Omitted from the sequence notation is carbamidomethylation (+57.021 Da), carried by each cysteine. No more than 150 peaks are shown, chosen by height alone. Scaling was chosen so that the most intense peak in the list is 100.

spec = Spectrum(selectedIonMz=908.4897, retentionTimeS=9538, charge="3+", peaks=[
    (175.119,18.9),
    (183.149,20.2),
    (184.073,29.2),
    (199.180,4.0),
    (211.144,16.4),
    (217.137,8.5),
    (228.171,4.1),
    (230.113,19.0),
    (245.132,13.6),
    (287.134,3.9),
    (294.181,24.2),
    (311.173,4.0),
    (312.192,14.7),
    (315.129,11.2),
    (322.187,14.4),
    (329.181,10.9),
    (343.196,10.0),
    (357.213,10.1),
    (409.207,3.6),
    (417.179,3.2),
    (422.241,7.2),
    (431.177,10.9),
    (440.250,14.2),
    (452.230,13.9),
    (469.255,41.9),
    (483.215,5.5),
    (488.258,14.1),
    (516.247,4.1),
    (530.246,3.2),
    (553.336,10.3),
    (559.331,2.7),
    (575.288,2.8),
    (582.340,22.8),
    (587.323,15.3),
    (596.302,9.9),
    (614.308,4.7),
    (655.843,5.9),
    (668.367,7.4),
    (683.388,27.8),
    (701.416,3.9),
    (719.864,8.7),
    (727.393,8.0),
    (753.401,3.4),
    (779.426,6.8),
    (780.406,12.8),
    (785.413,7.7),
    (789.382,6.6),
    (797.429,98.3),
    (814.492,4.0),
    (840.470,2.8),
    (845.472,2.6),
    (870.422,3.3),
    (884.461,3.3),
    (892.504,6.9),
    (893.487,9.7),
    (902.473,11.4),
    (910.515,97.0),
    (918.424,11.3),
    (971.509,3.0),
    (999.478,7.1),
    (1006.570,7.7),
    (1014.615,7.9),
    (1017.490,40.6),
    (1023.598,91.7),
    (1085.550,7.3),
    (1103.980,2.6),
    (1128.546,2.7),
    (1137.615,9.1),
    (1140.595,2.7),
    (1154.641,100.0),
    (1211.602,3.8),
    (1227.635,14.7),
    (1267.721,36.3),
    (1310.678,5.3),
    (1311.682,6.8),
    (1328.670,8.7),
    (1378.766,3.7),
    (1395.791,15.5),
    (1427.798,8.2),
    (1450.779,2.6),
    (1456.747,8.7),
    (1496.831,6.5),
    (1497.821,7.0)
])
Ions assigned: 175.119 (y1) | 211.144 (b2-NH3) | 217.137 (int LM-CO) | 228.171 (b2) | 230.113 (int TQ) | 245.132 (int LM) | 294.181 (int PLT-H2O) | 311.173 (int INT-H2O) | 312.192 (int PLT) | 322.187 (y2) | 329.181 (int INT) | 343.196 (int LTQ) | 357.213 (b3) | 431.177 (int SDLD) | 440.250 (int PLTQ) | 452.230 (y3-NH3) | 469.255 (y3) | 488.258 (b4) | 553.336 (int PLTQL) | 559.331 (a5) | 582.340 (y4) | 587.323 (b5) | 655.843 (b12-H2O(2+)) | 683.388 (y5) | 719.864 (b13-H2O(2+)) | 779.426 (y6-H2O) | 780.406 (y6-NH3) | 785.413 (b14(2+)) | 789.382 (b7) | 797.429 (y6) | 845.472 (y14-NH3(2+)) | 884.461 (b8-H2O) | 892.504 (y7-H2O) | 893.487 (y7-NH3) | 902.473 (b8) | 910.515 (y7) | 999.478 (b9-H2O) | 1006.570 (y8-NH3) | 1017.490 (b9) | 1023.598 (y8) | 1137.615 (y9-NH3) | 1154.641 (y9) | 1227.635 (b11) | 1267.721 (y10) | 1310.678 (b12-H2O) | 1311.682 (b12-H2O+i) | 1328.670 (b12) | 1378.766 (y11-NH3) | 1395.791 (y11) | 1456.747 (b13) | 1496.831 (y12)
Ranking:
#1 VKEMVSDLDPLTQLMLINTIFFR, probability 99%
Modifications: none; Molecular formula: C124H203N29O35S2; Precursor error: +1.3 ppm; Explained intensity: 83%; Backbone bonds with an ion: 19 of 22; Protein match: Protein Z-dependent protease inhibitor isoform X1 (LOC106596263, A0A1S3QUH2); Species: Salmo salar; Observed mass: 2722.447 Da; Order not shown by the fragments: V1-K2, S6-D7, P10-L11

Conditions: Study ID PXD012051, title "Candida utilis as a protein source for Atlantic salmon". The sample is from Salmo salar. Sample conditions: material: blood plasma. Proteins were cut into peptides with trypsin. Note that the instrument was Q Exactive.